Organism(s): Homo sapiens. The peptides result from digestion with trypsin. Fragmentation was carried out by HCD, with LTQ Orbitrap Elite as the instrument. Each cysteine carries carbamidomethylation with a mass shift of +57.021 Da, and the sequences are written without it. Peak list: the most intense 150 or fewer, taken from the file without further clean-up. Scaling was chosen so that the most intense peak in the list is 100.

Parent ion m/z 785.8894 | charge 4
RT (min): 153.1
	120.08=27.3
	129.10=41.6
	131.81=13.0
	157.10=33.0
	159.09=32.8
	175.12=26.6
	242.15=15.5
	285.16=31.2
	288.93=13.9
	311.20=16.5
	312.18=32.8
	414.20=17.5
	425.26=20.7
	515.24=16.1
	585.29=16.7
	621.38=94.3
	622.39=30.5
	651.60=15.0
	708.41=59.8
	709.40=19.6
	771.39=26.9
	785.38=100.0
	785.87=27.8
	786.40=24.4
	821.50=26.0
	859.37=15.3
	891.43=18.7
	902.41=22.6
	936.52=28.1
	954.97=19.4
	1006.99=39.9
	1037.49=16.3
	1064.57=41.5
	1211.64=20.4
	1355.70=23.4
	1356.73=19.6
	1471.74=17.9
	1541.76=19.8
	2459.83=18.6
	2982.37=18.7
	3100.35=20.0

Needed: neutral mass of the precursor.
3139.528 Da, i.e. (m/z − 1.00728) × 4.

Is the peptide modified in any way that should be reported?
Yes, carbamylation on the N-terminus.

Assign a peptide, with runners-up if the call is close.
[+43.0058]-LQETSNWLLSQQQADGSFQDLSPVIHR, fairly confident

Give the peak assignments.
621.38	y(5)
708.41	y(6)
129.10	a(1)
1064.57	y(9)
1006.99	y(18)^2+
157.10	b(1)
159.09	immonium W
312.18	y(2)
285.16	b(2)
622.39	y(5) 13C
936.52	y(8)
120.08	immonium F
771.39	y(14)^2+
175.12	y(1)
821.50	y(7)
1355.70	y(12)
902.41	b(7)
425.26	y(3)
1211.64	y(10)
1541.76	y(14)
954.97	y(17)-NH3^2+
1471.74	b(12)
414.20	b(3)
311.20	y(5)^2+
515.24	b(4)

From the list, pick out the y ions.
y1, y2, y3, y5, y6, y7, y8, y9, y10, y12, y14 and y18.

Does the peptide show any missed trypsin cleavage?
None present.